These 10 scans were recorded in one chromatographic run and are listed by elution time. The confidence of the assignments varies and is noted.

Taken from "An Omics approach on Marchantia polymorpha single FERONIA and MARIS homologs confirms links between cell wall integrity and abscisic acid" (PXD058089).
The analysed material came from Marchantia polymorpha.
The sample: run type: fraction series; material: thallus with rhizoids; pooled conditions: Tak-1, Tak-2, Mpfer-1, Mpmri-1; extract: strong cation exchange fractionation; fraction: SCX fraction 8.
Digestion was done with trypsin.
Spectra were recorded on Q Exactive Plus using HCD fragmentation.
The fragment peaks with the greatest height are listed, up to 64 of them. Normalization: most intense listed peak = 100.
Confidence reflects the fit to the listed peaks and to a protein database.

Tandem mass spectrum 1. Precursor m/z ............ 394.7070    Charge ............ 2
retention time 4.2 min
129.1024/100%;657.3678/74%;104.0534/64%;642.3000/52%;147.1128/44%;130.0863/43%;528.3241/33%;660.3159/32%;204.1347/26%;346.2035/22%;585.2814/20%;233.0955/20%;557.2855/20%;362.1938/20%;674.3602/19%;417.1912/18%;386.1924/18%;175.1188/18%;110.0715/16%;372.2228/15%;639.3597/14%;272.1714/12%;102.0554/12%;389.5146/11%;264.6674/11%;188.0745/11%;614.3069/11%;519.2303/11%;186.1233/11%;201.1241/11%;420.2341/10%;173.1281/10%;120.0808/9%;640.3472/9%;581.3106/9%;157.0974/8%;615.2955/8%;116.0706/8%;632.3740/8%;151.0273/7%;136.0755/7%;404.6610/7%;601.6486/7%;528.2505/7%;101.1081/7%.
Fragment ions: y1 +K (147.1128) | y2 +G (204.1347) | y4 +PA (372.2228) | y5 +R (528.3241) | y5^2 (264.6674) | y6 +E (657.3678) | b3 +MER (417.1912) | b5 +PA (585.2814) | b6 +G (642.3000) | y1-H2O (129.1024) | y1-NH3 (130.0863) | y2-H2O (186.1233) | y6-H2O (639.3597) | y6-NH3 (640.3472) | a2 (233.0955) | a5 (557.2855) | a6 (614.3069) | parent-NH3^2 (386.1924) | imm. K (101.1081) | imm. E (102.0554) | imm. M (104.0534)
Best match: MERPAGK
Estimated confidence: fairly confident
Mass error: -2.0 ppm
Measured neutral mass: 787.399 Da
Order taken from the database: P4-A5

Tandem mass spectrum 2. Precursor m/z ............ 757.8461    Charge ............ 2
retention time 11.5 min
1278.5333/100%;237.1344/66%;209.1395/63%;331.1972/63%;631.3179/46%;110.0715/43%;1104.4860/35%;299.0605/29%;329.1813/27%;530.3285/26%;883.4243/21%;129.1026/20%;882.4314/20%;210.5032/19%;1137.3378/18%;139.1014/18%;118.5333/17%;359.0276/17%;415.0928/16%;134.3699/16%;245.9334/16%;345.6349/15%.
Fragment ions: y11 (1104.4860) | y13 +SS (1278.5333) | b2 +HV (237.1344) | a2 (209.1395) | imm. H (110.0715)
Best match: HVSSPSSPSGSDSQR
Estimated confidence: tentative
Measured neutral mass: 1513.678 Da

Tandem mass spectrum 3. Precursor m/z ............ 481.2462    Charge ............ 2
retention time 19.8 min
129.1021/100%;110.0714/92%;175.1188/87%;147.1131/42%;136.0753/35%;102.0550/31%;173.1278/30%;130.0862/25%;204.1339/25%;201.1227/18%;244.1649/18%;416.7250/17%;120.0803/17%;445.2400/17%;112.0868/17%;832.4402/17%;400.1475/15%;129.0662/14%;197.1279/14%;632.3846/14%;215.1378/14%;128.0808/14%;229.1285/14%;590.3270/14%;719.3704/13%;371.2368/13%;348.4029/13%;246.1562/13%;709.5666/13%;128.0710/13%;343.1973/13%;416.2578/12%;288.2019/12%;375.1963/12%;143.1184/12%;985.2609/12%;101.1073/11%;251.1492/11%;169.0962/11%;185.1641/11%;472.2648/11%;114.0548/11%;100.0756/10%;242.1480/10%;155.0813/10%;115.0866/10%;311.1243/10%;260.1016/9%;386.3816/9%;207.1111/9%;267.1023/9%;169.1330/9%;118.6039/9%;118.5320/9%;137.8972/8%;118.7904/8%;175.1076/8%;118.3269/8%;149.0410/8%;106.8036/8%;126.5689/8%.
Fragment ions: no ion series assigned
Best match: unknown
Measured neutral mass: 960.478 Da

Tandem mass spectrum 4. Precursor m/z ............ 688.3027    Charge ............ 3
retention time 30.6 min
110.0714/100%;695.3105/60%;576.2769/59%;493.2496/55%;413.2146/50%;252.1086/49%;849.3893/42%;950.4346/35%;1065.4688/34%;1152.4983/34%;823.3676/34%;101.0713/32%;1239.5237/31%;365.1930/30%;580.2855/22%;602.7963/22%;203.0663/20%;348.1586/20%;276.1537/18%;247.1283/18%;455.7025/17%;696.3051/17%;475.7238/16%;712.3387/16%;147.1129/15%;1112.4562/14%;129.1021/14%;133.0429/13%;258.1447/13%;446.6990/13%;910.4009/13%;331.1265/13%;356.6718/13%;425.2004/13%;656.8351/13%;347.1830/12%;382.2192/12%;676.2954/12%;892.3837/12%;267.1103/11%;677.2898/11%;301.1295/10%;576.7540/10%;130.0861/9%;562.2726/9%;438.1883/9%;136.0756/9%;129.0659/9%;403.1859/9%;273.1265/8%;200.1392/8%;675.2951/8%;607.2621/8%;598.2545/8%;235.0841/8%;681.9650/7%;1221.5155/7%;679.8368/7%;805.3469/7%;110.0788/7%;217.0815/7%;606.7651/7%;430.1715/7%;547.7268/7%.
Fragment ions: no ion series assigned
Best match: no peptide assigned
Measured neutral mass: 2061.886 Da

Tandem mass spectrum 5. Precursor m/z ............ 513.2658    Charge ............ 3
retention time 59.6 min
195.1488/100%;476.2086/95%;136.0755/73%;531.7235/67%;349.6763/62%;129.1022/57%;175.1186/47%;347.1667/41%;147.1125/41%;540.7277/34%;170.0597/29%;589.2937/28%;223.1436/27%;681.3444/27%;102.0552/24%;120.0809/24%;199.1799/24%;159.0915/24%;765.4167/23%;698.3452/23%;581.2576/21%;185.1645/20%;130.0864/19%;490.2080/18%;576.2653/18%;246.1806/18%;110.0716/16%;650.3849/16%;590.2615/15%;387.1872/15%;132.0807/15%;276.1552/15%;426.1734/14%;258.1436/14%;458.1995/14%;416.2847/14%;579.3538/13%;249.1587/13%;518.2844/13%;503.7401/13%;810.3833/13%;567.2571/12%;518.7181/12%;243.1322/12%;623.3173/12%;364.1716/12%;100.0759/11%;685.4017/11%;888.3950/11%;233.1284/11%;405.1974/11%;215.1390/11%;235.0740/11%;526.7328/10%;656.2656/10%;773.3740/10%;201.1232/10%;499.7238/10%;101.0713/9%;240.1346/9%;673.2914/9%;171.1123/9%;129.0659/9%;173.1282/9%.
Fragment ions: no ion series assigned
Best match: not identified
Measured neutral mass: 1536.776 Da

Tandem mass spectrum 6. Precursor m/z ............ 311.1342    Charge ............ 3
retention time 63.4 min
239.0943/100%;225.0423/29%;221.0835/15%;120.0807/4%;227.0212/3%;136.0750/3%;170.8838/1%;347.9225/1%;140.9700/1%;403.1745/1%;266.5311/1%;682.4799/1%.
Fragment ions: no ion series assigned
Best match: not identified
Measured neutral mass: 930.381 Da

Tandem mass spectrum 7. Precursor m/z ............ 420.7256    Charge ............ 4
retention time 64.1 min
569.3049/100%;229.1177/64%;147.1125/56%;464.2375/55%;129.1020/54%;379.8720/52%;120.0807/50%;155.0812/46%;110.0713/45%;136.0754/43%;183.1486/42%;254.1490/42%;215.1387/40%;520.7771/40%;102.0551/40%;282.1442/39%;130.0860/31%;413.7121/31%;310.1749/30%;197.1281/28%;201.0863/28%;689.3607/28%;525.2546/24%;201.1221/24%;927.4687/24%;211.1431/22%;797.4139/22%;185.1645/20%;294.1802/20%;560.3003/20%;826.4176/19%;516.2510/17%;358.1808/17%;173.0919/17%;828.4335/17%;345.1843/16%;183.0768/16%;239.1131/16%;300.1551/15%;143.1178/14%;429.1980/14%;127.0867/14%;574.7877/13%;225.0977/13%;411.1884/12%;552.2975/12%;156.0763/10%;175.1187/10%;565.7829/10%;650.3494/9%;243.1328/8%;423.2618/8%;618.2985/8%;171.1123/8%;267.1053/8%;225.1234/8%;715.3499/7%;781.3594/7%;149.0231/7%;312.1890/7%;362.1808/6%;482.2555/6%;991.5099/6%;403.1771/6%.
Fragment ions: y1 +K (147.1125) | y2 +Y (310.1749) | y3 +L (423.2618) | y4 +E (552.2975) | y5 +H (689.3607) | y5^2 (345.1843) | y6 +H (826.4176) | y6^2 (413.7121) | y7 +T (927.4687) | y7^2 (464.2375) | y8^2 +L (520.7771) | y9^2 +P (569.3049) | y9^3 (379.8720) | b2 +EA (201.0863) | b3 +V (300.1551) | b4 +E (429.1980) | y1-H2O (129.1020) | y1-NH3 (130.0860) | y9-H2O^2 (560.3003) | b2-H2O (183.0768) | b3-H2O (282.1442) | b4-H2O (411.1884) | a1 (102.0551) | a2 (173.0919) | int. AV-CO (143.1178) | int. AV (171.1123) | int. LP-CO (183.1486) | int. LT-H2O (197.1281) | int. VE-CO (201.1221) | int. LP (211.1431) | int. LT (215.1387) | int. EL-H2O (225.1234) | int. VE (229.1177) | int. TH (239.1131) | int. EL (243.1328) | int. PLT-H2O (294.1802) | int. PLT (312.1890) | int. PLTHHE (715.3499) | imm. H (110.0713) | imm. Y (136.0754)
Best match: EAVELPLTHHELYK via the M+1 peak
Estimated confidence: fairly confident
Measured neutral mass: 1678.873 Da (M+1 peak)
Order taken from the database: E1-A2

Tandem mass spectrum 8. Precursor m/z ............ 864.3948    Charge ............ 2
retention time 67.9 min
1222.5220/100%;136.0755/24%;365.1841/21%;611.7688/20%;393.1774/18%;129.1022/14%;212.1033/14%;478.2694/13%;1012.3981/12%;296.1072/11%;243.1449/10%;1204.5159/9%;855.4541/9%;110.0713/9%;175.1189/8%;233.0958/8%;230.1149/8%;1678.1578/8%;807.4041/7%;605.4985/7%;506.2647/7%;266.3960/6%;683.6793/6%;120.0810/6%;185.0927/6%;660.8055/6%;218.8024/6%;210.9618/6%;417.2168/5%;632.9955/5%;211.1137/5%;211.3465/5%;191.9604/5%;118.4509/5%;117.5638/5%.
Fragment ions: no ion series assigned
Best match: unidentified
Measured neutral mass: 1726.775 Da

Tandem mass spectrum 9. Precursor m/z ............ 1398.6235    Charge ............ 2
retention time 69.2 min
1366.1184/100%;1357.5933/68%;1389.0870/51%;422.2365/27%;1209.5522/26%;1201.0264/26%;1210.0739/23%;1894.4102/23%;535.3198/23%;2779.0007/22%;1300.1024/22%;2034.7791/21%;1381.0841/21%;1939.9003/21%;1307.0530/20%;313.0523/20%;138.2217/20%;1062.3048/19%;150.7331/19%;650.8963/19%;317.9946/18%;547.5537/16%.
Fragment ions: no ion series assigned
Best match: not identified
Measured neutral mass: 2795.232 Da

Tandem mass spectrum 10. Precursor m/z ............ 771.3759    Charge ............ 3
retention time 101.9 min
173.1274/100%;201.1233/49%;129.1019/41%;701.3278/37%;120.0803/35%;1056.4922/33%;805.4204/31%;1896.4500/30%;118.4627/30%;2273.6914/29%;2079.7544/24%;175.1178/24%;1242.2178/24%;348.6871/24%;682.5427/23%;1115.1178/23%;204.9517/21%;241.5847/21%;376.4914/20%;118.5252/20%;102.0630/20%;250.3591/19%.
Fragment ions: no ion series assigned
Best match: unidentified
Measured neutral mass: 2311.106 Da